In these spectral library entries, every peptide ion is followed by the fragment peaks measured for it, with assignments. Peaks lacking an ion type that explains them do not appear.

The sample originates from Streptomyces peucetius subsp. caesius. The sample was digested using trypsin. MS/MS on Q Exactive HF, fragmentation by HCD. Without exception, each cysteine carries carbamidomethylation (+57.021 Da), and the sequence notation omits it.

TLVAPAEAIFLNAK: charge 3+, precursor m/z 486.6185
102.055 [23] (E immonium)
120.081 [89] (F immonium)
129.103 [38] (y1-H2O+)
130.087 [8] (y1-NH3+)
141.102 [28] (internal AP-CO)
143.119 [10] (internal VA-CO)
147.113 [23] (y1+)
157.134 [25] (internal AI-CO)
158.093 [7] (internal NA-CO)
169.098 [42] (internal AP)
171.114 [9] (internal VA)
185.129 [17] (internal AI)
186.088 [8] (internal NA)
187.145 [100] (a2+)
197.130 [12] (b2-H2O+)
201.088 [21] (internal AE)
201.123 [10] (y2-NH3+)
215.139 [47] (b2+)
218.150 [23] (y2+)
228.135 [16] (internal LN)
233.166 [29] (internal IF-CO)
261.161 [21] (internal IF)
268.166 [8] (internal VAP)
298.142 [34] (internal PAE)
314.208 [25] (b3+)
315.167 [20] (y3-NH3+)
332.194 [51] (y3+)
369.178 [39] (internal APAE)
375.203 [25] (internal FLN)
385.248 [25] (b4+)
445.277 [41] (y4+)
537.309 [7] (y10++)
553.329 [6] (b6+)
592.347 [76] (y5+)
682.381 [10] (b7+)
705.433 [22] (y6+)
776.464 [12] (y7+)
887.506 [9] (y8-H2O+)
905.513 [11] (y8+)
976.550 [10] (y9+)
Est. probability: 0.99